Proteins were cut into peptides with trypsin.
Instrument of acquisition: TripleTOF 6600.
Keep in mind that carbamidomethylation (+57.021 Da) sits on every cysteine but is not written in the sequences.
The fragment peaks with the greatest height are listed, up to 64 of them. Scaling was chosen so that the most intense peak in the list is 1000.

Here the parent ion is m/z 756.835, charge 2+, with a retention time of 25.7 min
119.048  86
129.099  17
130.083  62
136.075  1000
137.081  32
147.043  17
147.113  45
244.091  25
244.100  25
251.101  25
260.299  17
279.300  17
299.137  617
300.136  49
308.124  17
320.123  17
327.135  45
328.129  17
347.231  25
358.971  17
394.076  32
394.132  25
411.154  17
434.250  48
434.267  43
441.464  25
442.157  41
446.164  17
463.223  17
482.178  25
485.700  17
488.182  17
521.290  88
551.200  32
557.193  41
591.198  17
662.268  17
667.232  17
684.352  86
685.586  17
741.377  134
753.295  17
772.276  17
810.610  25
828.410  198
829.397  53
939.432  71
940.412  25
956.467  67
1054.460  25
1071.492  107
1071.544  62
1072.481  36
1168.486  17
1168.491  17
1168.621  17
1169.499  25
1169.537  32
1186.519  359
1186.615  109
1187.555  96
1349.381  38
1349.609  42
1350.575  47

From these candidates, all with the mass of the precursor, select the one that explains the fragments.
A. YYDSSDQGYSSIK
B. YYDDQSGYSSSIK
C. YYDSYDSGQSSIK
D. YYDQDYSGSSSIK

B, that is, YYDDQSGYSSSIK. Matched b and y ions by option: 8 for A, 15 for B, 8 for C and 10 for D.

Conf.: 90%
Assigned peaks: imm(Y) at 136.075; a2 at 299.137; y11 at 1186.519; y8 at 828.410; y7 at 741.377; y10 at 1071.492; y5 at 521.290; y6 at 684.352; y9-NH3 at 939.432; y9 at 956.467; y1-NH3 at 130.083; a2 iso1 at 300.136; y1 at 147.113; b2 at 327.135; y4 at 434.267; y12 at 1349.609; b4 at 557.193; b3 at 442.157; y10 iso1 at 1072.481; imm(Y) iso1 at 137.081; int DQ at 244.091; int YS at 251.101; y3 at 347.231; y10-NH3 at 1054.460; y11-NH3 at 1169.499; y1-H2O at 129.099; int SGY at 308.124; b5-H2O at 667.232; b6 at 772.276; y11-H2O at 1168.491